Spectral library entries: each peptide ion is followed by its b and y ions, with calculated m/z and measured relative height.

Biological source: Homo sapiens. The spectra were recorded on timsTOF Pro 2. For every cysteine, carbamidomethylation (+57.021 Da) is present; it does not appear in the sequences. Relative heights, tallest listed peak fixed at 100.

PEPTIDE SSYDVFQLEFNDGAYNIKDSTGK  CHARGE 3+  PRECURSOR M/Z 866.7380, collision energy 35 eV
338.135; 14 [b3]
392.214; 14 [y4]
453.162; 54 [b4]
507.241; 22 [y5]
548.785; 52 [y10^2]
552.230; 100 [b5]
634.810; 50 [y12^2]
699.298; 61 [b6]
829.886; 38 [y15^2]
886.429; 65 [y16^2]
950.458; 52 [y17^2]
1023.992; 75 [y18^2]
1069.484; 68 [b9]
1073.526; 32 [y19^2]
1153.585; 40 [y11]
1212.571; 55 [y21^2]

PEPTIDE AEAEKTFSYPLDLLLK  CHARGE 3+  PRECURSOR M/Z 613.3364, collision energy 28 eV
260.197; 70 [y2]
406.268; 83 [y7^2]
529.262; 73 [b5]
601.392; 100 [y5]
714.476; 89 [y6]
811.529; 49 [y7]
819.461; 49 [y14^2]
864.410; 33 [b8]
1027.473; 61 [b9]
1208.693; 56 [y10]
1309.740; 44 [y11]

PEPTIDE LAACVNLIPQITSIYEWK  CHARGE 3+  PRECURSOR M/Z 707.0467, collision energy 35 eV
333.192; 95 [y2]
416.196; 33 [b4]
462.235; 65 [y3]
515.265; 38 [b5]
625.298; 14 [y4]
629.308; 100 [b6]
632.832; 15 [y10^2]
738.382; 42 [y5]
742.392; 84 [b7]
825.414; 35 [y6]
855.476; 34 [b8]
926.462; 40 [y7]
1039.546; 24 [y8]
1167.604; 46 [y9]
1264.657; 25 [y10]

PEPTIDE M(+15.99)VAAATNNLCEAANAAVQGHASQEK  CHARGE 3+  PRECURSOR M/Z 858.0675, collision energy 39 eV
247.111; 41 [b2]
318.148; 52 [b3]
389.185; 47 [b4]
460.222; 47 [b5]
491.246; 52 [y4]
561.270; 14 [b6]
562.283; 51 [y5]
563.286; 83 [y11^2]
620.307; 62 [y12^2]
691.345; 14 [y14^2]
699.342; 30 [y6]
756.363; 56 [y7]
789.356; 52 [b8]
835.881; 99 [y16^2]
884.422; 42 [y8]
892.423; 86 [y17^2]
902.440; 12 [b9]
949.445; 81 [y18^2]
983.490; 36 [y9]
1054.528; 32 [y10]
1056.990; 59 [y20^2]
1062.471; 26 [b10]
1092.509; 32 [y21^2]
1125.565; 62 [y11]
1128.027; 100 [y22^2]
1163.546; 65 [y23^2]
1239.608; 35 [y12]
1310.645; 28 [y13]
1670.755; 27 [y16]

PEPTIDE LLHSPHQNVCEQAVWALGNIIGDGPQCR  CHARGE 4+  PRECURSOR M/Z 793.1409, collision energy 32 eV
280.634; 38 [y4^2]
335.150; 36 [y2]
364.234; 7 [b3]
395.169; 20 [y7^2]
451.266; 25 [b4]
451.711; 33 [y8^2]
463.208; 23 [y3]
508.253; 27 [y9^2]
513.778; 21 [b9^2]
560.261; 33 [y4]
565.275; 62 [y10^2]
617.282; 60 [y5]
650.327; 17 [y12^2]
685.378; 40 [b6]
732.309; 22 [y6]
757.862; 28 [b13^2]
789.331; 100 [y7]
807.396; 18 [b14^2]
900.436; 17 [b15^2]
902.415; 25 [y8]
927.968; 6 [y17^2]
935.954; 33 [b16^2]
992.489; 7 [y18^2]
992.497; 8 [b17^2]
1021.007; 28 [b18^2]
1026.548; 9 [b9]
1078.029; 28 [b19^2]
1129.542; 42 [y10]
1134.571; 24 [b20^2]
1186.563; 15 [y11]
1186.579; 18 [b10]
1191.113; 44 [b21^2]
1277.137; 22 [b23^2]
1315.621; 15 [b11]
1613.785; 12 [b14]

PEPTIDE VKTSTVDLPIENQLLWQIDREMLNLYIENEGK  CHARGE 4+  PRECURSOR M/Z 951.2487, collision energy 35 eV
426.709; 100 [y7^2]
447.220; 91 [y4]
596.814; 60 [y10^2]
689.346; 36 [y6]
713.383; 91 [b13^2]
826.467; 69 [b15^2]
852.410; 14 [y7]
862.420; 36 [y14^2]
918.962; 76 [y15^2]
1079.537; 81 [y9]
1189.115; 29 [y19^2]
1192.621; 33 [y10]
1297.700; 14 [b12]
1475.789; 19 [b25^2]
1538.842; 60 [b14]
1557.321; 16 [b26^2]

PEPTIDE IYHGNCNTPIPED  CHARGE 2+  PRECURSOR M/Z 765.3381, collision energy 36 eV
263.087; 48 [y2]
277.155; 39 [b2]
360.140; 100 [y3]
473.224; 12 [y4]
570.277; 20 [y5]
745.309; 16 [b6]
960.399; 17 [b8]
1057.452; 15 [b9]
1170.536; 32 [b10]
1253.521; 5 [y11]